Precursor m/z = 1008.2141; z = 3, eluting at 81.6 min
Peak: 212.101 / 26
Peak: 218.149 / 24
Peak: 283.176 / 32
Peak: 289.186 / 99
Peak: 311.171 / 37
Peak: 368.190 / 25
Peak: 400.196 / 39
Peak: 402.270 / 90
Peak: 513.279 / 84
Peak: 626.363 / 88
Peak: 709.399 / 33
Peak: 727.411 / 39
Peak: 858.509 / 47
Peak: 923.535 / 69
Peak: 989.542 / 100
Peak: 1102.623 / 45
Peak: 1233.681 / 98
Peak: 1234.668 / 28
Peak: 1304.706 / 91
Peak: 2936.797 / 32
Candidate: YVHLITPVPGGVGPMTVAMLMQNTLIAAK, 90%
Molecular formula: C137H228N34O36S3; Monoisotopic mass: 3021.6218 Da; Mass error: -0.4 ppm; Bonds covered: 13 of 28; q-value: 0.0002; From protein: C-1-tetrahydrofolate synthase, cytoplasmic (ADE3, P07245); Position in protein: 269-297; Precursor neutral mass: 3021.620 Da
Fragment matches:
  989.542 y9
  289.186 y3
  1233.681 b12
  1304.706 y12
  402.270 y4
  626.363 b5
  513.279 b4
  923.535 b8
  858.509 y8
  1102.623 y10
  727.411 b6
  400.196 b3
  311.171 VPGG internal
  709.399 b6-H2O
  212.101 PGG internal
  368.190 PGGVG internal
  218.149 y2

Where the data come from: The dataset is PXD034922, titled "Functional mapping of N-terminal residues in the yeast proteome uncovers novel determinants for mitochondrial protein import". organism=Saccharomyces cerevisiae. IgG affinity purification of protein A-tagged NAT subunits with ribosomes; overnight trypsin digestion; nanoLC C18 50 cm column, 98 min gradient; Q Exactive Plus, positive mode, Top20 data-dependent HCD. The protease here was trypsin. For these spectra the fragmentation method was HCD.